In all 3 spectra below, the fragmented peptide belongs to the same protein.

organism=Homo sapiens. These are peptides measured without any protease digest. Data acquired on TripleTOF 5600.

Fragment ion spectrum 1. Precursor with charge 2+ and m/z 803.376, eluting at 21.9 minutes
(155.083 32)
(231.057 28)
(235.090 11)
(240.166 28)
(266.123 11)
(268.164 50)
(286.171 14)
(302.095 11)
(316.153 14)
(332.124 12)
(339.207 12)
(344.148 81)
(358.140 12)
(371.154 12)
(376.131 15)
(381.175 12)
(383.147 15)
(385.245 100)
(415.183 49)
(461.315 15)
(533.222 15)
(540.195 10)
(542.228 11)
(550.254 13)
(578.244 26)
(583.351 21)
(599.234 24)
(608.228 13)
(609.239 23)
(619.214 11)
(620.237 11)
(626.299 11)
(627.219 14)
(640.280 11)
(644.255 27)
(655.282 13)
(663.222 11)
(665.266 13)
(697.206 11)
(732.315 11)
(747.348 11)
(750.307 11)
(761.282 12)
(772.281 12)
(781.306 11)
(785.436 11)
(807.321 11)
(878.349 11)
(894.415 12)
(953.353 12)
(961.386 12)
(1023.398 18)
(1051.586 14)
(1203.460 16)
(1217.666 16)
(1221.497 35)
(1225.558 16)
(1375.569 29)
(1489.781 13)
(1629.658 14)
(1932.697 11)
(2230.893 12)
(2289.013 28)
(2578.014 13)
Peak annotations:
b2: 231.057
int(PGI): 268.164
a3: 316.153
b3: 344.148
y4: 385.245
b4: 415.183
a5: 550.254
b5: 578.244
y6: 583.351
b6: 665.266
b9: 1023.398
b11-H2O: 1203.460
b11: 1221.497
b13: 1375.569
Match: DDIAYSEDNPTPGIV
Reliability: 99%

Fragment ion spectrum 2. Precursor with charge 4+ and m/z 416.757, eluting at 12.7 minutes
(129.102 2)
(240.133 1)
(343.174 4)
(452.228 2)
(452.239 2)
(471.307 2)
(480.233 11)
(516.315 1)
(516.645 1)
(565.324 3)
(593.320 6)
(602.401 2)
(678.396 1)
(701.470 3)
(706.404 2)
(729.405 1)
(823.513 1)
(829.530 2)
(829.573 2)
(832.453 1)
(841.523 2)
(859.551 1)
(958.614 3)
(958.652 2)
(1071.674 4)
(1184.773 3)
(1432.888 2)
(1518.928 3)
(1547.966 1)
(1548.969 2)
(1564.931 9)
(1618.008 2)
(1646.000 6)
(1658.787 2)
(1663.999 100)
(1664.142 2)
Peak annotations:
b3: 343.174
a4: 452.239
int(KSVR): 471.307
b4: 480.233
b13(3+): 516.315
b13(3+) isotope: 516.645
a5: 565.324
b5: 593.320
y6: 701.470
b6: 706.404
y7: 829.573
y8: 958.614
y9: 1071.674
y10: 1184.773
y13: 1548.969
parent: 1663.999
Match: DARHLIEKSVRKIV
Reliability: 99%

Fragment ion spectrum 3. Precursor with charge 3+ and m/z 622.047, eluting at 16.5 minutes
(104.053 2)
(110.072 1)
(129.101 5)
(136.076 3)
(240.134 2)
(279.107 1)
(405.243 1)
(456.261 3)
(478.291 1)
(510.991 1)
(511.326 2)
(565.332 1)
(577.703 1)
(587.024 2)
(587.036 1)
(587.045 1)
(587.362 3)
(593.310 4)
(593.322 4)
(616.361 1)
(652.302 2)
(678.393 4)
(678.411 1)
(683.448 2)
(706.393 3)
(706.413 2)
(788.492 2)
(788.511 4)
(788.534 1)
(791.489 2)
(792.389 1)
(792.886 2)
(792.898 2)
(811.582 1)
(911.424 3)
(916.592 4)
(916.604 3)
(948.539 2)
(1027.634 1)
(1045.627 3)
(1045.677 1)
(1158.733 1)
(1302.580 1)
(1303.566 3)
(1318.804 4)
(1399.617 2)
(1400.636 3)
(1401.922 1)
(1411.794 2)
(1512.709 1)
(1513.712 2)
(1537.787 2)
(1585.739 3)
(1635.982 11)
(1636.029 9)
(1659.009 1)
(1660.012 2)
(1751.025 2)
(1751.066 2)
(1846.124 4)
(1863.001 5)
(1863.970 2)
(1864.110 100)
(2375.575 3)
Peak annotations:
imm(H): 110.072
b4: 456.261
b5: 593.310
parent-NH3(3+): 616.361
a6: 678.411
y6-H2O: 683.448
b6: 706.393
y7: 788.492
y8: 916.592
b8: 948.539
y9-H2O: 1027.634
y9: 1045.627
y10: 1158.733
y14: 1635.982
b14: 1660.012
y15: 1751.025
parent: 1864.110
Match: LDARHLIEKSVRKIVS
Reliability: 99%

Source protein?
Legumain (LGMN, Q99538).

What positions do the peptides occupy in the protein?
DDIAYSEDNPTPGIV (72-86), LDARHLIEKSVRKIVS (339-354), DARHLIEKSVRKIV (340-353).

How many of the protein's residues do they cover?
Of 433 residues, they cover 31 (7%).